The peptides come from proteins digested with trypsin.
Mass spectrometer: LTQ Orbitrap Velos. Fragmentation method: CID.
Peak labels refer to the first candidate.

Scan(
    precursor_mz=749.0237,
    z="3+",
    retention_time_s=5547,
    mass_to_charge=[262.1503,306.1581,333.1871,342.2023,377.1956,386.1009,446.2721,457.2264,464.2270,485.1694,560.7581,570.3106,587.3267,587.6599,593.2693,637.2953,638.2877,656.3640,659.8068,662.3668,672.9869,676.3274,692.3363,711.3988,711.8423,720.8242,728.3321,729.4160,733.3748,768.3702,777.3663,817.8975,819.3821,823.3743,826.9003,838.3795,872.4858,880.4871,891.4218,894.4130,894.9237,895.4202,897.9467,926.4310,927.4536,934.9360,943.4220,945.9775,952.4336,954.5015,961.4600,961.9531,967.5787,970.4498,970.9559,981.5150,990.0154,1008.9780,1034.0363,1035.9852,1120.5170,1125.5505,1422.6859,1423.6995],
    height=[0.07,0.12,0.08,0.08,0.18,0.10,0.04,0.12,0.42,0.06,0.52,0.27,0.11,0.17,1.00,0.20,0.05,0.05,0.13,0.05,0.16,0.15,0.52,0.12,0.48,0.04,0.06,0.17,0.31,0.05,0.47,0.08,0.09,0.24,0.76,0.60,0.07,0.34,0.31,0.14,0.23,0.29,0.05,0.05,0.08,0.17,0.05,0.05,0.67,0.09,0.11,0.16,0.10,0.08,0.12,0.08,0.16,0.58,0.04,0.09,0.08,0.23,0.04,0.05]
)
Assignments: y2 at 306.1581, b3 at 342.2023, y3 at 377.1956, b4 at 457.2264, y4 at 464.2270, y10(2+) at 560.7581, b5 at 570.3106, y5 at 593.2693, y12(2+) at 659.8068, y18(3+) at 672.9869, b12(2+) at 676.3274, y6 at 692.3363, b13(2+) at 711.8423, y13(2+) at 728.3321, b6 at 733.3748, b14(2+) at 777.3663, b15-H2O(2+) at 817.8975, y7 at 823.3743, b15(2+) at 826.9003, y15(2+) at 838.3795, b16(2+) at 891.4218, y8 at 894.4130, y16(2+) at 894.9237, y16(2+) isotope at 895.4202, b8 at 927.4536, b17(2+) at 934.9360, y17-H2O(2+) at 943.4220, y17(2+) at 952.4336, b18(2+) at 970.4498, b18(2+) isotope at 970.9559, y18(2+) at 1008.9780, b19(2+) at 1035.9852, y10 at 1120.5170, b10 at 1125.5505, b13 at 1422.6859, b13 isotope at 1423.6995
Sequences that fit:
- DLLDLYGHPTPEAMVESAMR	confident
Molecular formula: C97H153N25O32S2 | Monoisotopic mass: 2244.0555 Da | Mass error: -2.8 ppm | Intensity explained: 78% | Precursor neutral mass: 2244.049 Da | Order taken from the database: D1-L2, P9-T10, P11-E12